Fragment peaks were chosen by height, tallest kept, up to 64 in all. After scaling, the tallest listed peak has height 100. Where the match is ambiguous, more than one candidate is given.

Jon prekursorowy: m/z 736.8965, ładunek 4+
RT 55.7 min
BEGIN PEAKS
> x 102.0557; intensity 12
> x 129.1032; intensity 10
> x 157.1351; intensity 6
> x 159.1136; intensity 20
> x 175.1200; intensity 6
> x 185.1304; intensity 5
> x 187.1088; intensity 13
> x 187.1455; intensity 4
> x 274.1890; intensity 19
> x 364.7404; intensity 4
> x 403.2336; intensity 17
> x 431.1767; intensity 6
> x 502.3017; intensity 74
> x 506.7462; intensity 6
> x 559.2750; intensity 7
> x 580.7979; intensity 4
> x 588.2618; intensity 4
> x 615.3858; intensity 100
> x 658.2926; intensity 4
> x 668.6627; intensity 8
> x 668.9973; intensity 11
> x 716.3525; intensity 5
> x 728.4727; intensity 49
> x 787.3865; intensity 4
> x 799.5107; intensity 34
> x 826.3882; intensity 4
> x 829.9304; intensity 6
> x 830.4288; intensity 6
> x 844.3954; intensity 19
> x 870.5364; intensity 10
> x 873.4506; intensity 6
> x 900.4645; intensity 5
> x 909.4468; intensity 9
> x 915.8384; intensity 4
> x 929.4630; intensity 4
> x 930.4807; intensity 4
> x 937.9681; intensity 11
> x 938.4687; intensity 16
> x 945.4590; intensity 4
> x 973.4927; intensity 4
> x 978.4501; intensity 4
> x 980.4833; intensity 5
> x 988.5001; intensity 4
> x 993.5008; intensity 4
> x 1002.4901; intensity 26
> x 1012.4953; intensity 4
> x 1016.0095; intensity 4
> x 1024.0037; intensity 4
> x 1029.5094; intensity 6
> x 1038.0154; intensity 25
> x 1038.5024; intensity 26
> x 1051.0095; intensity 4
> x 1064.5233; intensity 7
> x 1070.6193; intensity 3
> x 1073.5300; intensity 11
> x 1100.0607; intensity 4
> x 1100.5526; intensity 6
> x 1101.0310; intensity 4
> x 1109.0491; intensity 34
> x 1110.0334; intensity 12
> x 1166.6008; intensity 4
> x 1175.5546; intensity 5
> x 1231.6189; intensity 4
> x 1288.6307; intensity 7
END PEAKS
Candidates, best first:
1. SVEDKPGMPAYLKELSEEAAAILVEVR, 0.99
Molecular formula: C130H214N32O43S; Calculated monoisotopic mass: 2943.5263 Da; Mass error: +10.4 ppm; Share of listed intensity explained: 80%; Backbone bonds with an ion: 19 of 26; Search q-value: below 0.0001; Neutral mass: 2943.557 Da; Order taken from the database: S1-V2, E3-D4, P6-M8, P9-A10, K13-L15
Annotated peaks:
mz,ion
615.3858,y5+
502.3017,y4+
728.4727,y6+
1109.0491,b21++
799.5107,y7+
1002.4901,b18++
1038.0154,b19++
159.1136,a2+
844.3954,b8+
274.1890,y2+
403.2336,y3+
938.4687,b17++ M+1
187.1088,b2+
102.0557,immonium E
668.9973,b18+++ M+1
1073.5300,b20++
937.9681,b17++
870.5364,y8+
668.6627,b18+++
1064.5233,b20-H2O++
1288.6307,b12+
559.2750,b5+
830.4288,b15++ M+1
431.1767,b4+
175.1200,y1+
829.9304,b15++
506.7462,b10++
873.4506,b16++
157.1351,internal-AI-CO
1029.5094,b19-NH3++
1175.5546,b11+
185.1304,internal-AI
826.3882,b8-H2O+
1012.4953,b10+
929.4630,b17-NH3++
364.7404,y6++
1070.6193,y10+

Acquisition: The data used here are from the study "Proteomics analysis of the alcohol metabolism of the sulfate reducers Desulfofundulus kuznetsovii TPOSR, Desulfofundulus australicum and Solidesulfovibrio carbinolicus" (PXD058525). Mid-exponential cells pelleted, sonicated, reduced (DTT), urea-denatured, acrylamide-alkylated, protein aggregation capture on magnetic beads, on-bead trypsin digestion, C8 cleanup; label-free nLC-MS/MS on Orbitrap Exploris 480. Conditions of this sample: material: cells; genotype: wild type; treatment: electron donor: methanol; dose: 20 mM; medium: sulfate basal medium with cobalt and vitamin B12; time: mid-exponential phase. Digestion protease: trypsin. Tandem mass spectra were obtained on Orbitrap Exploris 480 by means of HCD fragmentation.